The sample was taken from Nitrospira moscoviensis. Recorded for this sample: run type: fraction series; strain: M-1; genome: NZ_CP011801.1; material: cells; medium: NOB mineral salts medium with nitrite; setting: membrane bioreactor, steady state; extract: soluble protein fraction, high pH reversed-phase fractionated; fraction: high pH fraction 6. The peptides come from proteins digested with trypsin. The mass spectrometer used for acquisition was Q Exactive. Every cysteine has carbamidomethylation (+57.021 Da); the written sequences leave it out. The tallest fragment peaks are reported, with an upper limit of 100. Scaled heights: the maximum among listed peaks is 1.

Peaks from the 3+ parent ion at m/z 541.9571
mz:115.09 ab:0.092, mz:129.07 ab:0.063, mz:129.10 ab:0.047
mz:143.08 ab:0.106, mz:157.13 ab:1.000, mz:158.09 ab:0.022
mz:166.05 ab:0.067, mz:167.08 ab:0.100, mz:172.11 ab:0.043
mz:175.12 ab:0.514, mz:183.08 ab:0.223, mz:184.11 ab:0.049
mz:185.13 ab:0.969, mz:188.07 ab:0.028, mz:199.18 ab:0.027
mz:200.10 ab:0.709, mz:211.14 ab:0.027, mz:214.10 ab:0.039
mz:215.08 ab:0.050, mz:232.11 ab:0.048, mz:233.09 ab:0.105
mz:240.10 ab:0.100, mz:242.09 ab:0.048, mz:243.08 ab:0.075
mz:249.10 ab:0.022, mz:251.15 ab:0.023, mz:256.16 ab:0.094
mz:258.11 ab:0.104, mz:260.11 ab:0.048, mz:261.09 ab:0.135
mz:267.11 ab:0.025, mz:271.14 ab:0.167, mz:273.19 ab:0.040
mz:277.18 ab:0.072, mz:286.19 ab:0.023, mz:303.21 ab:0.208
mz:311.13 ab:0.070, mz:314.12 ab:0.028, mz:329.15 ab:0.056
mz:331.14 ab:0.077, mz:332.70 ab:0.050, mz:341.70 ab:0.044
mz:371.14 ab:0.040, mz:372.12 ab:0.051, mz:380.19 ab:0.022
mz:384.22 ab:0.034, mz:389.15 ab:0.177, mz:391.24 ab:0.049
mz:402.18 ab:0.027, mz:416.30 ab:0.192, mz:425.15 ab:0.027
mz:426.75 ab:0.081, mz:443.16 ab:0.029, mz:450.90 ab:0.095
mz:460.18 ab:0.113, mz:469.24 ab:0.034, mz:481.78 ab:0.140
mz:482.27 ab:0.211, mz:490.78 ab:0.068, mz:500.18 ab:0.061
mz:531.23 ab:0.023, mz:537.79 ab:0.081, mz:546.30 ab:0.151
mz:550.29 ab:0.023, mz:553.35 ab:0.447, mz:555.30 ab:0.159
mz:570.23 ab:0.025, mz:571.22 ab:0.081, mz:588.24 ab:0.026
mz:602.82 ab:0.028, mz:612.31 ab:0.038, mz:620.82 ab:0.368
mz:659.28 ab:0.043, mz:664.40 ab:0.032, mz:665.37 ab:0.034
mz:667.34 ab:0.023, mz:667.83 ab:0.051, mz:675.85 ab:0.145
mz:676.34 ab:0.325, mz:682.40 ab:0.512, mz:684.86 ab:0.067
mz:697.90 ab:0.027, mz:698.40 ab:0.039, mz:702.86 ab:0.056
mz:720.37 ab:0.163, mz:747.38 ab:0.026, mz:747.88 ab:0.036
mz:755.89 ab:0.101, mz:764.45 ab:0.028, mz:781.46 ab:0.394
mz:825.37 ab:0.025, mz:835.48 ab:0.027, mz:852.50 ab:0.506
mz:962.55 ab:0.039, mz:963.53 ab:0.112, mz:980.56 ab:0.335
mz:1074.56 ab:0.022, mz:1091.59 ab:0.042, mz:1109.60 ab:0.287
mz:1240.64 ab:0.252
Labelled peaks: 157.13 a2, 185.13 b2, 200.10 int AQ, 175.12 y1, 682.40 y5, 852.50 y7, 553.35 y4, 781.46 y6, 620.82 y10(2+), 980.56 y8, 676.34 y11-17(2+), 1109.60 y9, 1240.64 y10, 482.27 y8-17(2+), 303.21 y2, 416.30 y3, 389.15 int QME, 271.14 int AAQ, 720.37 y12(2+), 555.30 y9(2+), 546.30 y9-18(2+), 675.85 y11-18(2+), 481.78 y8-18(2+), 261.09 int ME, 460.18 int AQME, 963.53 y8-17, 143.08 int AA, 233.09 int ME-28, 258.11 int EQ, 755.89 y13(2+), 240.10 int EQ-18, 256.16 b3, 115.09 int AA-28, 426.75 y7(2+), 331.14 int AQM, 243.08 int ME-18, 277.18 y4(2+), 311.13 int EQA-18, 490.78 y8(2+), 684.86 y11(2+), 329.15 int EQA, 332.70 y5-18(2+), 391.24 y6(2+), 232.11 int QM-28, 260.11 int QM, 341.70 y5(2+), 172.11 int AQ-28, 1091.59 y9-18, 371.14 int QME-18, 962.55 y8-18, 612.31 y10-17(2+), 747.88 y13-17(2+) 13C, 665.37 y5-17, 384.22 b4, 402.18 int AAQM, 747.38 y13-17(2+), 267.11 int EH, 251.15 int HL, 286.19 y2-17, 249.10 int EH-18, 380.19 int EHL, 158.09 y1-17
Assignment: LAAQMEQAVEHLKR, high
Modifications: none
Error: -4.2 ppm
Matched intensity: 86%
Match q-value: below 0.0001
Protein match: Ribosome-recycling factor (frr, A0A0K2GB51)
Location: 11-24
Measured neutral mass: 1622.849 Da